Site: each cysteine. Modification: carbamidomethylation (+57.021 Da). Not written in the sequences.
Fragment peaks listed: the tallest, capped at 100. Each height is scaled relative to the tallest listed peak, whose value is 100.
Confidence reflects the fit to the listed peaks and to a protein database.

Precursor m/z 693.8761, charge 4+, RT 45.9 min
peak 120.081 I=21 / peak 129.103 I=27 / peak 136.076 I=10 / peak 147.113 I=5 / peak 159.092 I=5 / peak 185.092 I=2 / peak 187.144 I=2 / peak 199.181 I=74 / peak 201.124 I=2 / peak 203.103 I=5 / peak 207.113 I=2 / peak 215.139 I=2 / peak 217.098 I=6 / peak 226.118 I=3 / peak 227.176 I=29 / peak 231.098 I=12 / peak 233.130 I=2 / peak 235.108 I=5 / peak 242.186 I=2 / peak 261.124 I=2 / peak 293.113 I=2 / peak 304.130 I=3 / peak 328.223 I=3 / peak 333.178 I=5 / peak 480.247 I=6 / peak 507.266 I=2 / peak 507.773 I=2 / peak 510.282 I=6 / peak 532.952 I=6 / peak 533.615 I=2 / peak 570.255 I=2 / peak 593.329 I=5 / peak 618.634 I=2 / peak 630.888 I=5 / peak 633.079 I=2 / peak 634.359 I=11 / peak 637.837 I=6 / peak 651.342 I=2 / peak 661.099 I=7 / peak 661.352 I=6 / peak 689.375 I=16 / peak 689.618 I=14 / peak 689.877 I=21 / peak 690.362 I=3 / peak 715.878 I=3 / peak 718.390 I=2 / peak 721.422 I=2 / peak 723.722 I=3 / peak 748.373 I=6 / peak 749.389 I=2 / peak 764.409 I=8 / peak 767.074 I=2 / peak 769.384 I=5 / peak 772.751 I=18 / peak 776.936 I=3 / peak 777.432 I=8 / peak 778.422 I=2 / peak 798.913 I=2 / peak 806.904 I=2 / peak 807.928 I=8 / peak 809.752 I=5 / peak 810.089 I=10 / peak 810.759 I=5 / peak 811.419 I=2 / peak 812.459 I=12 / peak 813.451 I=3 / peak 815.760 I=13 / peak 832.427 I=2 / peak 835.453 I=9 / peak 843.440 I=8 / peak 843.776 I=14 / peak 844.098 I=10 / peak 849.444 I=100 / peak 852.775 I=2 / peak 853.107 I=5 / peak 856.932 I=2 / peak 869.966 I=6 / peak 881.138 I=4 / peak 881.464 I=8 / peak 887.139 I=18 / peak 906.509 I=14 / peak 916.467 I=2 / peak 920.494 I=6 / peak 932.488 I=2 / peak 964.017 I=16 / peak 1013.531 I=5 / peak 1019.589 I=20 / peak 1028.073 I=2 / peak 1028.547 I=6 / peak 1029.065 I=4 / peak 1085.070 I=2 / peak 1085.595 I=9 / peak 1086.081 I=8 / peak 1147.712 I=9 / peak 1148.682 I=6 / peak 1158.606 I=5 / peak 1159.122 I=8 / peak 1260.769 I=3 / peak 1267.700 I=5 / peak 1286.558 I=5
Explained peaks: y(1)+ +K (147.113); y(3)+ +GE (333.178); y(4)+ +F (480.247); y(5)+ +L (593.329); y(6)+ +K (721.422); y(8)+ +AN (906.509); y(9)+ +I (1019.589); y(11)+ +LK (1260.769); y(11)++ (630.888); y(13)++ +YE (776.936); y(14)++ +A (812.459); y(15)++ +D (869.966); y(16)++ +T (920.494); y(17)++ +S (964.017); y(18)++ +K (1028.073); y(19)++ +N (1085.070); y(19)+++ (723.722); y(20)++ +F (1158.606); y(20)+++ (772.751); y(21)+++ +E (815.760); y(22)+++ +T (849.444); y(23)+++ +L (887.139); b(2)+ +LL (227.176); b(3)+ +T (328.223); b(6)+ +EFN (718.390); y(1)-H2O+ (129.103); b(8)-NH3+ (916.467); a(2)+ (199.181); p-H2O++++ (689.375); p-NH3++++ (689.618); internal LT-CO (187.144); internal TE-CO (203.103); internal AY-CO (207.113); internal LT (215.139); internal TE (231.098); internal AY (235.108); internal LK (242.186); internal YE (293.113); Imm-F (120.081); Imm-Y (136.076)
Suggested sequence: LLTEFNKSTDAYELKIANKLFGEK 99%
Chemical formula: C127H202N30O39; Calculated monoisotopic mass: 2771.4745 Da; Error: +0.3 ppm; Backbone bonds with an ion: 19 of 23; Measured neutral mass: 2771.475 Da; Stretches of unproven order: Y12-E13, L14-K15, A17-N18, G22-E23

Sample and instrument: The sample material stems from Homo sapiens. Digestion: trypsin. Fragmentation: HCD.